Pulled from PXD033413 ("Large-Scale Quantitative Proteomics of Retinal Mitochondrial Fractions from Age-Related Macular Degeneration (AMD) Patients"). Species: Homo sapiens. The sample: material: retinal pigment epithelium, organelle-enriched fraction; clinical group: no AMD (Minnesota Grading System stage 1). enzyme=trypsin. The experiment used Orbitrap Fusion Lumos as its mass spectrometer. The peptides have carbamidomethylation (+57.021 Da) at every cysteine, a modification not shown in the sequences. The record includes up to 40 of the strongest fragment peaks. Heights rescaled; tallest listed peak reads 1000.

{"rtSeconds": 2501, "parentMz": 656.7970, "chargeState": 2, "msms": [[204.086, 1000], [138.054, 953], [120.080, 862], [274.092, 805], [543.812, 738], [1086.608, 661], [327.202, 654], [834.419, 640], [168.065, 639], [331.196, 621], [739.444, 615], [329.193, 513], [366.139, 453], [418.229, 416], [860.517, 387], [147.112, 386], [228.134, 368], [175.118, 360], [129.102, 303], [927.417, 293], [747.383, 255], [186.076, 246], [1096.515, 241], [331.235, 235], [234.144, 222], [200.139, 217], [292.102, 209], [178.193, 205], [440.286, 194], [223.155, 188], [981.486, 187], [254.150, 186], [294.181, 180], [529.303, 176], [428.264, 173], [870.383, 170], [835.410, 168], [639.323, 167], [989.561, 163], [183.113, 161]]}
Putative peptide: ESDFSDTLSPSK
Confidence: 99%
Mods: none | Calculated monoisotopic mass: 1311.5830 Da | Explained intensity: 26% | Cleavages seen: 8 of 11 | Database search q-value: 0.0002 | From protein: Sarcolemmal membrane-associated protein (SLMAP, Q14BN4) | Residues: 444-455 | Observed mass: 1311.579 Da | Order not fixed by the main ion series: E1-S2, D6-L8
Assigned peaks:
ion	m/z
y1	147.112
y2	234.144
y3	331.196
y4	418.229
y7	747.383
y8	834.419
y9	981.486
y10	1096.515
y1-H2O	129.102
imm F	120.080